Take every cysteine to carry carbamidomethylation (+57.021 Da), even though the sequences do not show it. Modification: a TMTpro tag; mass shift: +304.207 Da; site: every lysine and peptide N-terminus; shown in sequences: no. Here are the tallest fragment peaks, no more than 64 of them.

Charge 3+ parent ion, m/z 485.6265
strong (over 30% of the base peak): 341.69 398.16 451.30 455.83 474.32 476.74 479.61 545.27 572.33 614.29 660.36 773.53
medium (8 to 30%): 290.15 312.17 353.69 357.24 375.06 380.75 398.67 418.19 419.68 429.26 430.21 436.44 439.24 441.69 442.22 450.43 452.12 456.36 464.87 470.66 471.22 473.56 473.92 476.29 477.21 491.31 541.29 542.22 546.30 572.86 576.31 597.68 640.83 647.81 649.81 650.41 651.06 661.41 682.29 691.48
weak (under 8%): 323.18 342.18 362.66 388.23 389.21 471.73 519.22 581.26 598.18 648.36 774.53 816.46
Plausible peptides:
1. LIELHAVAER [99%]
Chemical formula: C59[13C]7H112N16[15N]2O18; Calculated mass: 1453.8578 Da; Precursor mass error: -0.1 ppm; Cleavages seen: 8 of 9; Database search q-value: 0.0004; Protein's organism: Streptomyces formicae; Measured neutral mass: 1453.858 Da
Matched peaks:
y3: 375.06
y4: 474.32
y5: 545.27
y6: 682.29
y6 2+: 341.69
y7 2+: 398.16
y9 2+: 519.22
b1: 418.19
b3: 660.36
b4: 773.53
b5 2+: 455.83
b6 2+: 491.31
b8 2+: 576.31
b9 2+: 640.83
parent-H2O 3+: 479.61
y5 isotope: 546.30
b3 isotope: 661.41
b4 isotope: 774.53

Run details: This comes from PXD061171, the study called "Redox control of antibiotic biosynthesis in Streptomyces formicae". Sample species: Streptomyces formicae. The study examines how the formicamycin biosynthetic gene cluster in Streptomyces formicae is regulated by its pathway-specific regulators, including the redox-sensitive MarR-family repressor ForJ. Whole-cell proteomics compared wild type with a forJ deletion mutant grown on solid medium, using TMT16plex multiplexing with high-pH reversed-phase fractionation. Sample details: material: whole-cell biomass; medium: SFM agar; time: 5 days growth. The digest was prepared with trypsin. Spectra were recorded on Orbitrap Eclipse using CID fragmentation. The fragment scans are low resolution (about ±0.5 m/z).